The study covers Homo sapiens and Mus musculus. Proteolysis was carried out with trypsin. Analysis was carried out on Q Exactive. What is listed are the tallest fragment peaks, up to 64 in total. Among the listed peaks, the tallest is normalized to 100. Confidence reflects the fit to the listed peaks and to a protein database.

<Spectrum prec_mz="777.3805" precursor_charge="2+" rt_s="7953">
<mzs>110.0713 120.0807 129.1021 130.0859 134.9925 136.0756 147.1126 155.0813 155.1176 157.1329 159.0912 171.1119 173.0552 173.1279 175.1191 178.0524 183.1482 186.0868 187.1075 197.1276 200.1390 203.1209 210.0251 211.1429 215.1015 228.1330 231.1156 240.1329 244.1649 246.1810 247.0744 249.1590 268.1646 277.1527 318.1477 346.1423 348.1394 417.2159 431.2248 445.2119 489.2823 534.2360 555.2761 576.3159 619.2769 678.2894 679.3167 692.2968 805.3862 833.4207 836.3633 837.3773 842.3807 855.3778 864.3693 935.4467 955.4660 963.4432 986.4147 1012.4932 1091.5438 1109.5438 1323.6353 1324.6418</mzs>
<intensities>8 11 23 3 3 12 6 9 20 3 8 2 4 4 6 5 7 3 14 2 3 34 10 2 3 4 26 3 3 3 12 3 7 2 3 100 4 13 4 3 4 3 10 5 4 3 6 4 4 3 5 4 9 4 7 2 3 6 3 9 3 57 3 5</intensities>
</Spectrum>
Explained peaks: b3 (346.1423); y10 (1109.5438); a2 (203.1209); b2 (231.1156); y1-H2O (129.1021); internal DV-CO (187.1075); a4 (417.2159); imm. Y (136.0756); internal MD (247.0744); y10++ (555.2761); y7 (842.3807); internal PG (155.0813); y9 (1012.4932); imm. W (159.0912); internal PGL (268.1646); y6 (679.3167); y1 (147.1126); y5 (576.3159); y12 13C (1324.6418); y4 (489.2823); y8 (955.4660); internal LY-CO (249.1590); y1-NH3 (130.0859); internal PGLYC (534.2360); y12 (1323.6353); y2 (246.1810); internal DV (215.1015); a3 (318.1477); b4 (445.2119); y10-H2O (1091.5438); internal LY (277.1527); internal GL (171.1119); internal VP (197.1276)
Matches:
  VMDVPGLYCSGWVK	high
Monoisotopic mass: 1552.7418 Da
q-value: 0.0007
Precursor neutral mass: 1552.746 Da
Order taken from the database: V1-M2, G11-W12